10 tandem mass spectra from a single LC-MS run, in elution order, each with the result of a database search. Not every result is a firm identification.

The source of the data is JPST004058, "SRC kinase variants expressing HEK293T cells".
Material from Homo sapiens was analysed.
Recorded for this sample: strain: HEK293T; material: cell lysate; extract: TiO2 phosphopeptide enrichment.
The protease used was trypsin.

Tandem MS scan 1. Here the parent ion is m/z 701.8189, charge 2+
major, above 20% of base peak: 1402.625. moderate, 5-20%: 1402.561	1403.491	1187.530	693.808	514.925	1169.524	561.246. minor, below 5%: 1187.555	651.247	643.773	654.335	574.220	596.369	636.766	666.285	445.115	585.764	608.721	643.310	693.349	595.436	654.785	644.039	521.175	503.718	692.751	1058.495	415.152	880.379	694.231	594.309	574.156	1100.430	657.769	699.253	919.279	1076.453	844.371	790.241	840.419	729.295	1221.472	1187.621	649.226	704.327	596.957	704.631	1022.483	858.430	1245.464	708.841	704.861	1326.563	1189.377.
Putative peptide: SQESDY[Phospho]QPIKK, 85%
Chemical formula: C57H92N15O24P; Matched intensity: 45%
Marked peaks: 415.152 is b4-NH3; 585.764 is y9-NH3 2+; 596.369 is y5-NH3; 790.241 is b6; 1058.495 is y8; 1169.524 is y9-H2O; 1187.530 is y9; 1402.625 is precursor

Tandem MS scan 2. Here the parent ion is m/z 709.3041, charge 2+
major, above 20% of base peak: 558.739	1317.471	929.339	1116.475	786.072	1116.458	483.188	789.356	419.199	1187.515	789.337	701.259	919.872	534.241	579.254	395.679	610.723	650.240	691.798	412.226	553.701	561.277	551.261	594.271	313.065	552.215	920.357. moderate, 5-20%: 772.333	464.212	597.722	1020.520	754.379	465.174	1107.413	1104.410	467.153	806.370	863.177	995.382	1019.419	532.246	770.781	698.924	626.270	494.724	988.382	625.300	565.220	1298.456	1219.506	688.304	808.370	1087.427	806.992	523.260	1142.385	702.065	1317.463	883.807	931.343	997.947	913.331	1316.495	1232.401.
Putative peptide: ETAPTSAY[Phospho]SSPAR, 55%; else ETAPTSAYSS[Phospho]PAR, 25%
The fragments leave the site open.
Marked peaks for the first candidate: 412.226 is y4-H2O; 558.739 is y10 2+; 988.382 is b9; 1019.419 is y9; 1116.475 is y10; 1187.515 is y11

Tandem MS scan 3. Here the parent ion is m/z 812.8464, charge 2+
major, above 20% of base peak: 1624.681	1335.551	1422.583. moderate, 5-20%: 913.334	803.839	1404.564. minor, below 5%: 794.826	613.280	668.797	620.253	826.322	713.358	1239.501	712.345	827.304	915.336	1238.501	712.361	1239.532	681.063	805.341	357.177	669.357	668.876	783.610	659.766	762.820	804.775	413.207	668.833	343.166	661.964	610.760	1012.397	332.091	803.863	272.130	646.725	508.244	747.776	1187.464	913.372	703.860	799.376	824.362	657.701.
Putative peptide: TTSPPEVSGY[Phospho]SYEK, 65%; else TTSPPEVSGYSY[Phospho]EK, 20%
The fragments leave the site open.
Marked peaks for the first candidate: 508.244 is y4-H2O; 613.280 is b6; 659.766 is y11-NH3 2+; 712.345 is b7; 799.376 is b8; 803.839 is precursor-H2O 2+; 913.334 is y7; 1012.397 is y8; 1238.501 is y10; 1239.501 is y10 isotope; 1335.551 is y11; 1404.564 is y12-H2O; 1422.583 is y12; 1624.681 is precursor

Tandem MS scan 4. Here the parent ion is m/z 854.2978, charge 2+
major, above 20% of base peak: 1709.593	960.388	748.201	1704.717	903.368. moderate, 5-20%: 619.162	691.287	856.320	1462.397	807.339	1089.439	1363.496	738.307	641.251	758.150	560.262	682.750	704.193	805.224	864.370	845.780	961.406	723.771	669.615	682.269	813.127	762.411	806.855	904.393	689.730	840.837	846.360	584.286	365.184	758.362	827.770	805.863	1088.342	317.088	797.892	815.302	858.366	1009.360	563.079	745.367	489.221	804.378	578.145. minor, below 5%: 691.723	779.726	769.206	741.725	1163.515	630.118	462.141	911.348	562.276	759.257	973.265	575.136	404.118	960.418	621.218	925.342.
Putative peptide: TY[Phospho]GGC[Carbamidomethyl]EGPDAMY[Phospho]VK, 98%
Chemical formula: C66H100N16O29P2S2; Matched intensity: 31%
Marked peaks: 317.088 is a2; 489.221 is y3; 619.162 is b5; 682.269 is y12 2+; 691.287 is y5; 748.201 is b6; 805.224 is b7; 845.780 is precursor-NH3 2+; 903.368 is y7; 960.388 is y8; 1088.342 is b10; 1089.439 is y9; 1363.496 is y12; 1462.397 is b12

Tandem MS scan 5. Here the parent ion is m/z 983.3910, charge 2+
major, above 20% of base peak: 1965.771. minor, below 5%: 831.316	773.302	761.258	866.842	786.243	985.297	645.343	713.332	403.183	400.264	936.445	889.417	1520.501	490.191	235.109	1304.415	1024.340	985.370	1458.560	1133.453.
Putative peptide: AYADSY[Phospho]YYEDGGMKPR, 50%; else AYADSYYY[Phospho]EDGGMKPR, 20%; else AYADSYY[Phospho]YEDGGMKPR, 15%
The fragments leave the site open.
Marked peaks for the first candidate: 235.109 is b2; 400.264 is y3; 490.191 is b5-H2O; 645.343 is y6; 773.302 is y12 2+; 889.417 is y8; 1458.560 is y11; 1965.771 is precursor

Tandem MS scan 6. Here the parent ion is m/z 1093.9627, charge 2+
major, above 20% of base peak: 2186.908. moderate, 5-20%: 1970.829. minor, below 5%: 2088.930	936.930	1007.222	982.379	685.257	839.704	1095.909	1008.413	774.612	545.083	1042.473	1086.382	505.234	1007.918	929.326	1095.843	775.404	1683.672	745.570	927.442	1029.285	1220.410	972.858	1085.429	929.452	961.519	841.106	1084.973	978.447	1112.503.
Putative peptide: SEPSGEINIDS[Phospho]SGETVGSGER, 85%
Chemical formula: C83H136N25O42P; Matched intensity: 70%
Marked peaks: 505.234 is y5; 927.442 is b9; 936.930 is y19-H3PO4 2+; 978.447 is y10; 1042.473 is b10; 1085.429 is precursor-NH3 2+; 1970.829 is y19; 2186.908 is precursor

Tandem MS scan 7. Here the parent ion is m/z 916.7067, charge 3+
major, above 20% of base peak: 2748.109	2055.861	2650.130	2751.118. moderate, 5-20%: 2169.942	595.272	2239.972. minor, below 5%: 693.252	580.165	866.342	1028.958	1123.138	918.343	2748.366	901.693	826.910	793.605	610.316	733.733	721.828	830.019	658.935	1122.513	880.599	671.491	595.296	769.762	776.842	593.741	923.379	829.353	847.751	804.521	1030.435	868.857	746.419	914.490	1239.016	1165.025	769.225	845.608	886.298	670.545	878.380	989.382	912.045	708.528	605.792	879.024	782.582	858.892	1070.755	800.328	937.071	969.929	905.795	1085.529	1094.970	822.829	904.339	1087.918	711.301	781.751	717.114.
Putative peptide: S[Phospho]PDEALPGGLSGC[Carbamidomethyl]SSGSGHSPY[Phospho]ALER, 35%; else S[Phospho]PDEALPGGLSGC[Carbamidomethyl]SSGSGHS[Phospho]PYALER, 20%
The fragments leave the site open.
Marked peaks for the first candidate: 580.165 is b5; 595.272 is b6-H3PO4; 693.252 is b6; 822.829 is y15 2+; 866.342 is y16 2+; 904.339 is b9; 2055.861 is y20; 2239.972 is y22; 2748.109 is precursor

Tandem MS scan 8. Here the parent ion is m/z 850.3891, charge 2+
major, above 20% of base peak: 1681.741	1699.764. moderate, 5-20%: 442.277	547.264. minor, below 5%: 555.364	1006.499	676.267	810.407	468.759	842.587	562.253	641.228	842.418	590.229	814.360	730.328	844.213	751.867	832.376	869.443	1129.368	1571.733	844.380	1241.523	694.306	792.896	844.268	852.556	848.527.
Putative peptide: QWYESHY[Phospho]ALPLGR, 90%
Chemical formula: C76H107N20O23P; Matched intensity: 14%
Marked peaks: 442.277 is y4; 547.264 is y9 2+; 555.364 is y5; 590.229 is b4-NH3; 676.267 is b5-H2O; 869.443 is y7; 1006.499 is y8; 1571.733 is y12

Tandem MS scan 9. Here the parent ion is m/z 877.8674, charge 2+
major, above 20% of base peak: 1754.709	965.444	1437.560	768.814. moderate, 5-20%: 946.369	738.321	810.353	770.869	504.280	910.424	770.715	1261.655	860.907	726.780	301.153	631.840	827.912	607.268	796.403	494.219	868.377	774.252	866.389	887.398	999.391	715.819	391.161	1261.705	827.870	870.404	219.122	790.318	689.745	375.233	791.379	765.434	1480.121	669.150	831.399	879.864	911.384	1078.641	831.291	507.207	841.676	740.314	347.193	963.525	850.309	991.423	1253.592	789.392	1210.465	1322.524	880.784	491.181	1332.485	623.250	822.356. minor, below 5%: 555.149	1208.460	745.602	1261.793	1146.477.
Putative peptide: AFVDNY[Phospho]GVAMEMAEK, 99%
Chemical formula: C73H112N17O27PS2; Matched intensity: 39%
Marked peaks: 347.193 is y3; 607.268 is y5; 738.321 is y6; 768.814 is y13 2+; 946.369 is b8; 965.444 is y9; 999.391 is b9-H2O; 1208.460 is y10; 1322.524 is y11; 1437.560 is y12; 1754.709 is precursor

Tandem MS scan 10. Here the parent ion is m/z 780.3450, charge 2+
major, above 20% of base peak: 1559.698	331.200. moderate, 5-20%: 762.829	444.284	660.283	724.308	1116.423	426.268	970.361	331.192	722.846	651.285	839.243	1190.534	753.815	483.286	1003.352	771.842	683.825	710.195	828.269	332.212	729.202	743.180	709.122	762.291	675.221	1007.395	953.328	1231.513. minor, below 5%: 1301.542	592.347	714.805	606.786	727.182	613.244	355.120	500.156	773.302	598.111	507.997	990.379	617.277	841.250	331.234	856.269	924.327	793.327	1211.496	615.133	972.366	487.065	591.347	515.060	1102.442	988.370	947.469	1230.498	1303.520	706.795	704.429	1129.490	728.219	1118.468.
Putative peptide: LQQY[Phospho]Y[Phospho]IFIPSK, 90%
Chemical formula: C69H104N14O23P2; Matched intensity: 45%
Marked peaks: 331.200 is y3; 426.268 is y4-H2O; 444.284 is y4; 500.156 is int QQY[Phospho]; 591.347 is y5; 613.244 is b4; 617.277 is int Y[Phospho]IFI; 704.429 is y6; 714.805 is y10-H2O 2+; 771.842 is precursor-NH3 2+; 839.243 is b5-NH3; 856.269 is b5; 947.469 is y7; 1116.423 is b7; 1211.496 is b8-H2O; 1301.542 is y9-NH3; 1559.698 is precursor